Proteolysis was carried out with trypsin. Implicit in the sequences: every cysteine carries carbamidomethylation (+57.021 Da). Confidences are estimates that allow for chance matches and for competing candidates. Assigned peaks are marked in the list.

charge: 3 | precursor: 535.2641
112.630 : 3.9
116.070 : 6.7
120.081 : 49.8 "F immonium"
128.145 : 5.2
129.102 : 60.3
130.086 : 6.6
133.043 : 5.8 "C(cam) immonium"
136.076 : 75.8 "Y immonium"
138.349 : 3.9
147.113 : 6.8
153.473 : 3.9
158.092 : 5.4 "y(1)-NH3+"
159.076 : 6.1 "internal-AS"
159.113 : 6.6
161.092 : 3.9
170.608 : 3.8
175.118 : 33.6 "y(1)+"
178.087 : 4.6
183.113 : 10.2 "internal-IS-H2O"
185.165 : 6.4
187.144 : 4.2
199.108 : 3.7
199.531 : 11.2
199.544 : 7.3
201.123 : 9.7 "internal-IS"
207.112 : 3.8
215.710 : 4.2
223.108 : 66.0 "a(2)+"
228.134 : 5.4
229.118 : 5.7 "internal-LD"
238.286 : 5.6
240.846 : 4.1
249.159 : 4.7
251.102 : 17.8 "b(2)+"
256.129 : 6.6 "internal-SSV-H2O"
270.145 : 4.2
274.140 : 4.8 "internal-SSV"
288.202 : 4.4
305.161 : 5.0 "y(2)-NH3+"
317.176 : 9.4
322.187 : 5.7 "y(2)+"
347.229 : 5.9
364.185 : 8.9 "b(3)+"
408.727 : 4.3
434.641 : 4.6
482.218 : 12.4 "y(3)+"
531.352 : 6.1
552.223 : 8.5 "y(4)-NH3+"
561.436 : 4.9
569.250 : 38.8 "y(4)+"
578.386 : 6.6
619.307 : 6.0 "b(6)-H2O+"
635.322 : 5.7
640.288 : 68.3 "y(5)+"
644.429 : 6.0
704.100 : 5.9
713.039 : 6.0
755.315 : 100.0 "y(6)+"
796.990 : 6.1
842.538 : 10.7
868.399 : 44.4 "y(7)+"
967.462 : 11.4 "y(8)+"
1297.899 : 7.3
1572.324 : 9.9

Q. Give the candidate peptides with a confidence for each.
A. SYISSVVLDASCFR
Probability correct: 99%
Alternative assignments: n/a

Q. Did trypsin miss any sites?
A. Count: 0.

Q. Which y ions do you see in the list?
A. y1, y2, y3, y4, y5, y6, y7 and y8.